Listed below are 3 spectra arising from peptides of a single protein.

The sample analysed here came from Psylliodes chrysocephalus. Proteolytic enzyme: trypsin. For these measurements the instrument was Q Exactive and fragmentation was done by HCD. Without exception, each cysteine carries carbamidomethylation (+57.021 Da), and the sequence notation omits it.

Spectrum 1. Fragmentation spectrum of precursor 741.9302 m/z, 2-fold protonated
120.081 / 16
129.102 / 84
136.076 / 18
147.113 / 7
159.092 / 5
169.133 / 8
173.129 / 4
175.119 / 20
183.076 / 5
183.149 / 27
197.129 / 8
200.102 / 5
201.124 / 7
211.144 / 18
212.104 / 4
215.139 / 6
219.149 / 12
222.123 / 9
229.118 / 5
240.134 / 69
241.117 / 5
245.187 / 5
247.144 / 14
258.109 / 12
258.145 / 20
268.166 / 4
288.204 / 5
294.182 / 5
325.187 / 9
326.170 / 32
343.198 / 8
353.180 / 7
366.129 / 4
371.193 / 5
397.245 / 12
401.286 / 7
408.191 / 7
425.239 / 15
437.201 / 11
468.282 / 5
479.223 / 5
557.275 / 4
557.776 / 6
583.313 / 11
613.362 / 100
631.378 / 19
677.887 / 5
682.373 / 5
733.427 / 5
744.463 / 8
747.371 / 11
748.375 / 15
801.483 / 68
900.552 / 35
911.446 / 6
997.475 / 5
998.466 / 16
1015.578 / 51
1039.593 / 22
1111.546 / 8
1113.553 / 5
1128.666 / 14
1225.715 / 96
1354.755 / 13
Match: KEPLDVGITEIIR, probability 99%
Explained peaks:
120.081 / 16 "?"
129.102 / 84 "?"
136.076 / 18 "?"
147.113 / 7 "?"
159.092 / 5 "?"
169.133 / 8 "?"
173.129 / 4 "?"
175.119 / 20 "y(1)"
183.076 / 5 "?"
183.149 / 27 "PL-CO internal"
197.129 / 8 "IT-H2O internal"
200.102 / 5 "?"
201.124 / 7 "LD-CO internal"
211.144 / 18 "PL internal"
212.104 / 4 "?"
215.139 / 6 "IT internal"
219.149 / 12 "?"
222.123 / 9 "?"
229.118 / 5 "LD internal"
240.134 / 69 "b(2)-H2O"
241.117 / 5 "b(2)-NH3"
245.187 / 5 "?"
247.144 / 14 "?"
258.109 / 12 "?"
258.145 / 20 "b(2)"
268.166 / 4 "?"
288.204 / 5 "y(2)"
294.182 / 5 "?"
325.187 / 9 "?"
326.170 / 32 "PLD internal"
343.198 / 8 "?"
353.180 / 7 "?"
366.129 / 4 "?"
371.193 / 5 "?"
397.245 / 12 "?"
401.286 / 7 "y(3)"
408.191 / 7 "?"
425.239 / 15 "PLDV internal"
437.201 / 11 "?"
468.282 / 5 "b(4)"
479.223 / 5 "?"
557.275 / 4 "?"
557.776 / 6 "?"
583.313 / 11 "b(5)"
613.362 / 100 "y(11)++"
631.378 / 19 "y(5)"
677.887 / 5 "y(12)++"
682.373 / 5 "b(6)"
733.427 / 5 "?"
744.463 / 8 "y(6)"
747.371 / 11 "?"
748.375 / 15 "?"
801.483 / 68 "y(7)"
900.552 / 35 "y(8)"
911.446 / 6 "?"
997.475 / 5 "?"
998.466 / 16 "?"
1015.578 / 51 "y(9)"
1039.593 / 22 "?"
1111.546 / 8 "?"
1113.553 / 5 "?"
1128.666 / 14 "y(10)"
1225.715 / 96 "y(11)"
1354.755 / 13 "y(12)"
Probably mixed in: EAGLLSYPEICTK (2+), giving y(1) 147.113, b(3) 258.109, b(4) 371.193, y(3) 408.191, y(6) 747.371

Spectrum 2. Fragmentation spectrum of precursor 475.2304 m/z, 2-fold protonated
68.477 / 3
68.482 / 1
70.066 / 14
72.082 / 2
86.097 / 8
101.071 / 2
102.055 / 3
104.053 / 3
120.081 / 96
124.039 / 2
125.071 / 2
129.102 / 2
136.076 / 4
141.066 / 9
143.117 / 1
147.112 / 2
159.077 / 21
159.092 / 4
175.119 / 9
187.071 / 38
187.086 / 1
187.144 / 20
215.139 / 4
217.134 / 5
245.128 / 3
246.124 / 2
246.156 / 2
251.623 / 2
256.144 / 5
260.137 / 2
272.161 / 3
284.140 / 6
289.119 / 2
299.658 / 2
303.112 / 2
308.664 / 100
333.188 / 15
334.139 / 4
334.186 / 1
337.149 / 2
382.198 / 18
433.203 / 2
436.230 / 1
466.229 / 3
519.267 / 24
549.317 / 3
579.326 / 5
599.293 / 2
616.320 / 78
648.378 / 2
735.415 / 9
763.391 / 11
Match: GEFPWSAR, probability 99%
Explained peaks:
68.477 / 3 "?"
68.482 / 1 "?"
70.066 / 14 "immonium P"
72.082 / 2 "?"
86.097 / 8 "?"
101.071 / 2 "?"
102.055 / 3 "immonium E"
104.053 / 3 "?"
120.081 / 96 "immonium F"
124.039 / 2 "?"
125.071 / 2 "?"
129.102 / 2 "?"
136.076 / 4 "?"
141.066 / 9 "?"
143.117 / 1 "?"
147.112 / 2 "?"
159.077 / 21 "a(2)"
159.092 / 4 "immonium W"
175.119 / 9 "y(1)"
187.071 / 38 "b(2)"
187.086 / 1 "?"
187.144 / 20 "?"
215.139 / 4 "?"
217.134 / 5 "FP-CO internal"
245.128 / 3 "FP internal"
246.124 / 2 "?"
246.156 / 2 "y(2)"
251.623 / 2 "y(4)-NH3++"
256.144 / 5 "PW-CO internal"
260.137 / 2 "y(4)++"
272.161 / 3 "?"
284.140 / 6 "PW internal"
289.119 / 2 "?"
299.658 / 2 "y(5)-H2O++"
303.112 / 2 "?"
308.664 / 100 "y(5)++"
333.188 / 15 "y(3)"
334.139 / 4 "b(3)"
334.186 / 1 "?"
337.149 / 2 "?"
382.198 / 18 "y(6)++"
433.203 / 2 "?"
436.230 / 1 "?"
466.229 / 3 "precursor-H2O++"
519.267 / 24 "y(4)"
549.317 / 3 "?"
579.326 / 5 "?"
599.293 / 2 "y(5)-NH3"
616.320 / 78 "y(5)"
648.378 / 2 "?"
735.415 / 9 "?"
763.391 / 11 "y(6)"
Probably mixed in: NGMVLFGGR (2+), giving b(3) 303.112, y(4) 436.230, y(5) 549.317, y(6) 648.378

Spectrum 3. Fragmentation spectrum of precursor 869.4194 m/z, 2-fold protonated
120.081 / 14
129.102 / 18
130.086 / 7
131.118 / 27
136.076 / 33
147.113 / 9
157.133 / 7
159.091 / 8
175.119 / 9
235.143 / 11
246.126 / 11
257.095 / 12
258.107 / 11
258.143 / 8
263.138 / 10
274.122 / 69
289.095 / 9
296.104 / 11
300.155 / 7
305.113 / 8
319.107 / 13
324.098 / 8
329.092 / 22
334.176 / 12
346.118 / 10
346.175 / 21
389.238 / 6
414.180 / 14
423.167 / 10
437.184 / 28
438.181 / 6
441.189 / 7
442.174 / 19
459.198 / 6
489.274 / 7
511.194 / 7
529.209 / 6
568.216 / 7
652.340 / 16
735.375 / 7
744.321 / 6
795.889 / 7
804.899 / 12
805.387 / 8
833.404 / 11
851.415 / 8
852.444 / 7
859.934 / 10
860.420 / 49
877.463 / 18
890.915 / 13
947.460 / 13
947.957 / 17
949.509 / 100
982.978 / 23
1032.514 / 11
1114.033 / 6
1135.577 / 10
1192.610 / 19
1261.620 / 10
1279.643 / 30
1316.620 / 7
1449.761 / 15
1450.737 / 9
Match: QCGLSGWPTVYTNVR, probability 99%
Explained peaks:
120.081 / 14 "?"
129.102 / 18 "?"
130.086 / 7 "?"
131.118 / 27 "?"
136.076 / 33 "immonium Y"
147.113 / 9 "?"
157.133 / 7 "?"
159.091 / 8 "immonium W"
175.119 / 9 "y(1)"
235.143 / 11 "VY-CO internal"
246.126 / 11 "?"
257.095 / 12 "?"
258.107 / 11 "?"
258.143 / 8 "GLS internal"
263.138 / 10 "VY internal"
274.122 / 69 "?"
289.095 / 9 "b(2)"
296.104 / 11 "?"
300.155 / 7 "?"
305.113 / 8 "?"
319.107 / 13 "?"
324.098 / 8 "?"
329.092 / 22 "b(3)-NH3"
334.176 / 12 "?"
346.118 / 10 "b(3)"
346.175 / 21 "?"
389.238 / 6 "?"
414.180 / 14 "?"
423.167 / 10 "?"
437.184 / 28 "?"
438.181 / 6 "?"
441.189 / 7 "b(4)-H2O"
442.174 / 19 "b(4)-NH3"
459.198 / 6 "b(4)"
489.274 / 7 "y(4)"
511.194 / 7 "?"
529.209 / 6 "b(5)-NH3"
568.216 / 7 "?"
652.340 / 16 "y(5)"
735.375 / 7 "?"
744.321 / 6 "?"
795.889 / 7 "?"
804.899 / 12 "?"
805.387 / 8 "y(14)++"
833.404 / 11 "?"
851.415 / 8 "?"
852.444 / 7 "y(7)"
859.934 / 10 "?"
860.420 / 49 "precursor-H2O++"
877.463 / 18 "?"
890.915 / 13 "?"
947.460 / 13 "?"
947.957 / 17 "?"
949.509 / 100 "y(8)"
982.978 / 23 "?"
1032.514 / 11 "?"
1114.033 / 6 "?"
1135.577 / 10 "y(9)"
1192.610 / 19 "y(10)"
1261.620 / 10 "y(11)-H2O"
1279.643 / 30 "y(11)"
1316.620 / 7 "?"
1449.761 / 15 "y(13)"
1450.737 / 9 "?"

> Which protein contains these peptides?
CLIP domain-containing serine protease (PSYICH_LOCUS7496, A0A9P0CQC8).

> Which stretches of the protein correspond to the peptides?
GEFPWSAR (127-134), KEPLDVGITEIIR (193-205), QCGLSGWPTVYTNVR (334-348).

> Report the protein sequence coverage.
Coverage: 36 of 362 residues, 10%.